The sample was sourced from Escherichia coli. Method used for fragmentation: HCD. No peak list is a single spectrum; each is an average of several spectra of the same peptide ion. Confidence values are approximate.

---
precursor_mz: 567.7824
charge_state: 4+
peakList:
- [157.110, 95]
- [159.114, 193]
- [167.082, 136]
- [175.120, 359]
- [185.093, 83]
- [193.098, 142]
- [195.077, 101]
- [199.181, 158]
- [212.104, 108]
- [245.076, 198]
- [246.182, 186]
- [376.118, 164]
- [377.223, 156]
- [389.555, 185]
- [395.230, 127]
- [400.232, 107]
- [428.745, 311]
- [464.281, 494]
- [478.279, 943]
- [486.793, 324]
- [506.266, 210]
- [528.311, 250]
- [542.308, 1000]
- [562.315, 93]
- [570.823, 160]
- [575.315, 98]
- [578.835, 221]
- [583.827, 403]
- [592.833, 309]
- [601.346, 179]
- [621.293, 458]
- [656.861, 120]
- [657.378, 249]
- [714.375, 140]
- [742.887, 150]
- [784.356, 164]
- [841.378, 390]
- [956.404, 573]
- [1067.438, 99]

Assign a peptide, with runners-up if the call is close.
  RPFRLEGVQTQDGYDEMVK, probability 0.99

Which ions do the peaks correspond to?
245.076 = internal DE, 246.182 = y2, 376.118 = internal DEM, 377.223 = y3, 400.232 = b6++, 428.745 = b7++, 478.279 = b8++, 506.266 = y4, 542.308 = b9++, 583.827 = b10-H2O++, 592.833 = b10++, 621.293 = y5, 656.861 = b11++, 714.375 = b12++, 742.887 = b13++, 784.356 = y6, 841.378 = y7, 956.404 = y8, 1067.438 = y9-NH3

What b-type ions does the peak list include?
b6, b7, b8, b9, b10, b11, b12 and b13.

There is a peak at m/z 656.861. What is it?
The peak at m/z 656.861 comes from b11++, that is, the first 11 residues (RPFRLEGVQTQ), charge 2+.

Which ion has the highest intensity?
Peak m/z 542.308 -> b9++: the first 9 residues (RPFRLEGVQ), charge 2+.

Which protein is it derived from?
Intermembrane transport lipoprotein PqiC (pqiC, P0AB10), residues 148 to 166.